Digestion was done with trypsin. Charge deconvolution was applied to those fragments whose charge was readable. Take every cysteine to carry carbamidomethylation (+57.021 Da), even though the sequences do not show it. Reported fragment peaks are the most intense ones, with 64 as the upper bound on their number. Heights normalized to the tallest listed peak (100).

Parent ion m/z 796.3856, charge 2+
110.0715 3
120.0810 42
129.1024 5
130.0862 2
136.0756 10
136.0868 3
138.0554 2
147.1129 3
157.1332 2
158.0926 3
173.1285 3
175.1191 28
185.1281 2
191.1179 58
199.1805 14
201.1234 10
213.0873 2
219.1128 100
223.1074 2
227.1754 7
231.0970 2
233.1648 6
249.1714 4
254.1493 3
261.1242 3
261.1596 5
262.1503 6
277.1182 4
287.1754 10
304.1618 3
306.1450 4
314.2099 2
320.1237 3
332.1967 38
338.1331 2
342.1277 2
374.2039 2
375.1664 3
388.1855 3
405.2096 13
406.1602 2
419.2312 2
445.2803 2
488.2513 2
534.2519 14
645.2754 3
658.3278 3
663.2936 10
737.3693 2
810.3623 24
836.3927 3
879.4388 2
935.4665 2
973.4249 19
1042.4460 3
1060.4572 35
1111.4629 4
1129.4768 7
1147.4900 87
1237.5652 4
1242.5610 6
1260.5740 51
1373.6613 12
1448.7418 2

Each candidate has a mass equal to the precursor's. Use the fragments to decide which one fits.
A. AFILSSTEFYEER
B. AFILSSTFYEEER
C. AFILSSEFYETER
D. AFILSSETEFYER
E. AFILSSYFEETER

Choice E, AFILSSYFEETER.

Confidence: almost certain, 99%
Ions assigned: y1 175.1191 | y2 304.1618 | y3 405.2096 | y4 534.2519 | y5 663.2936 | y6 810.3623 | y7 973.4249 | y8 1060.4572 | y9 1147.4900 | y10 1260.5740 | y11 1373.6613 | b2 219.1128 | b3 332.1967 | b4 445.2803 | y1-NH3 158.0926 | y3-NH3 388.1855 | y8-H2O 1042.4460 | y9-H2O 1129.4768 | y10-H2O 1242.5610 | a2 191.1179 | int(LS-CO) 173.1285 | int(IL-CO) 199.1805 | int(LS) 201.1234 | int(ET-H2O) 213.0873 | int(IL) 227.1754 | int(ET) 231.0970 | int(FI-CO) 233.1648 | int(FI) 261.1596 | int(FE) 277.1182 | int(ILS) 314.2099 | int(SSY-H2O) 320.1237 | int(SSY) 338.1331 | int(FEE) 406.1602 | imm F 120.0810 | imm Y 136.0756